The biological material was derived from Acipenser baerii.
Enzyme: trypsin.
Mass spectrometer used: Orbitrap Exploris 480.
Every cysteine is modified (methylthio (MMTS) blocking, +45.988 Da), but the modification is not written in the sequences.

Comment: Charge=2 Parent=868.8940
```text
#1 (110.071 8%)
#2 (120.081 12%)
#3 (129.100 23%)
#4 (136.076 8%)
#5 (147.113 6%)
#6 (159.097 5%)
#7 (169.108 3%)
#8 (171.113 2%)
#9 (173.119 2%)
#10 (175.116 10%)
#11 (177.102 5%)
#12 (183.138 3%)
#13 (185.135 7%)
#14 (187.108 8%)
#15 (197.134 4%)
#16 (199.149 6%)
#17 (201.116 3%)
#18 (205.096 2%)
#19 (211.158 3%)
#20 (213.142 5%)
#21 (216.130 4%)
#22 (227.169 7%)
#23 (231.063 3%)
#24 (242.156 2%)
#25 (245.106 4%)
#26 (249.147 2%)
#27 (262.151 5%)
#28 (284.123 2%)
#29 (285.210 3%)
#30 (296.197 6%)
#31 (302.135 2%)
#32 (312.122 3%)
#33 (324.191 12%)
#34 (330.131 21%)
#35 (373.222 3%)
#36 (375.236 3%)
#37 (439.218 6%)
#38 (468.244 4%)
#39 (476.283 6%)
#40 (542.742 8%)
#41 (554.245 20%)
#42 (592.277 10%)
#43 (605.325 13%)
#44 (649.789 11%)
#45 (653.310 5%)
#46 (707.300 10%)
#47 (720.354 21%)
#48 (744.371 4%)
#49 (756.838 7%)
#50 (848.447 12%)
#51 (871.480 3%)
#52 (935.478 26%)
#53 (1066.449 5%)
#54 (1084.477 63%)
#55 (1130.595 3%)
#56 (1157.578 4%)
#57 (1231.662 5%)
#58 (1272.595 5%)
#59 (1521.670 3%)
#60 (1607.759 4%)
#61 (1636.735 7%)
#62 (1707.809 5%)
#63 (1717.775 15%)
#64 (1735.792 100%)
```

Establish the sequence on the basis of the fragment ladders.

A neutral mass of 1735.773 Da follows from the precursor at m/z 868.8940 with charge 2+.

Starting from water plus a proton (19.018), the y series reads from the C-terminus:
y1 175.116: +156.098 = R
y2 262.151: +87.035 = S
y3 375.236: +113.085 = L/I
y4 476.283: +101.047 = T
y5 605.325: +129.042 = E
y6 720.354: +115.029 = D
y7 848.447: +128.093 = K
y8 935.478: +87.031 = S
y9 1084.477: +148.999 = C(+45.99)
Spacing between the final y ion and MH+: 652.30 = a gap of unknown composition

From the N-terminus, the b series, with one proton (1.007) as its origin:
b ion 324.191: +323.184 = a gap of unknown composition
b ion 439.218: +115.027 = D
b ion 554.245: +115.027 = D
b ion 653.310: +99.065 = V

These singly charged ions give only part of the sequence: [323.184 Da]DDVCSKDETLSR. L = Leu or Ile.

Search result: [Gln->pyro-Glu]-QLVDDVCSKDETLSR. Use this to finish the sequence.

323.184: [Gln->pyro-Glu]-QLV, 323.185 by calculation
Calculated mass 1735.776 Da; observed 1735.773 Da.

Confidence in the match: 0.99
Fragment annotation:
175.116	y1
231.063	int(DD)
262.151	y2
296.197	a3
324.191	b3
330.131	int(VDD)
375.236	y3
439.218	b4
468.244	y8(2+)
476.283	y4
542.742	y9(2+)
554.245	b5
592.277	y10(2+)
605.325	y5
649.789	y11(2+)
653.310	b6
707.300	y12(2+)
720.354	y6
756.838	y13(2+)
848.447	y7
935.478	y8
1084.477	y9